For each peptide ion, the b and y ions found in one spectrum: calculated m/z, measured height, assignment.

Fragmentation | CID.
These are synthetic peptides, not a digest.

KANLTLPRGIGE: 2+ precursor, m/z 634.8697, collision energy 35
<peaks>
200.139 = 4 b2;
205.082 = 1 y2;
314.182 = 2 b3;
318.166 = 1 y3;
321.203 = 1 b6(2+);
369.729 = 1 b7(2+);
371.216 = 1 y7(2+);
375.187 = 1 y4;
421.740 = 1 y8(2+);
427.266 = 9 b4;
447.780 = 4 b8(2+);
476.290 = 3 b9(2+);
478.282 = 1 y9(2+);
528.314 = 6 b5;
531.289 = 4 y5;
532.832 = 15 b10(2+);
535.304 = 1 y10(2+);
561.343 = 12 b11(2+);
570.822 = 8 y11(2+);
628.341 = 57 y6;
641.398 = 5 b6;
738.451 = 1 b7;
741.425 = 44 y7;
842.473 = 100 y8;
894.552 = 3 b8;
951.573 = 1 b9;
955.557 = 22 y9;
1064.657 = 2 b10;
1069.600 = 39 y10;
1121.679 = 1 b11;
1140.637 = 42 y11
</peaks>

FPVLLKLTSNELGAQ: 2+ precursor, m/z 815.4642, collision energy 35
<peaks>
245.128 = 3 b2;
275.135 = 13 y3;
344.197 = 12 b3;
388.219 = 24 y4;
406.276 = 1 b7(2+);
457.281 = 20 b4;
500.315 = 3 b9(2+);
517.262 = 11 y5;
530.785 = 1 y10(2+);
557.337 = 2 b10(2+);
570.365 = 55 b5;
587.327 = 2 y11(2+);
621.858 = 12 b11(2+);
631.305 = 16 y6;
678.400 = 24 b12(2+);
693.404 = 4 y13(2+);
698.460 = 50 b6;
706.911 = 26 b13(2+);
718.337 = 46 y7;
741.930 = 13 y14(2+);
742.430 = 80 b14(2+);
811.544 = 1 b7;
819.384 = 1 y8;
912.592 = 100 b8;
932.468 = 25 y9;
999.624 = 30 b9;
1060.563 = 45 y10;
1113.667 = 34 b10;
1173.647 = 31 y11;
1242.709 = 45 b11;
1286.731 = 23 y12;
1355.793 = 93 b12;
1385.800 = 8 y13;
1412.815 = 27 b13;
1482.853 = 3 y14;
1483.852 = 60 b14
</peaks>

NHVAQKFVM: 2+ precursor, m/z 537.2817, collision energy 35
<peaks>
249.127 = 6 y2;
252.109 = 23 b2;
339.688 = 2 b6(2+);
351.178 = 18 b3;
362.197 = 1 y6(2+);
396.195 = 2 y3;
413.222 = 17 b7(2+);
422.215 = 7 b4;
462.756 = 100 b8(2+);
480.260 = 9 y8(2+);
524.290 = 3 y4;
550.273 = 12 b5;
652.349 = 3 y5;
678.368 = 8 b6;
723.386 = 26 y6;
822.454 = 24 y7;
825.437 = 8 b7;
924.505 = 7 b8;
959.513 = 1 y8
</peaks>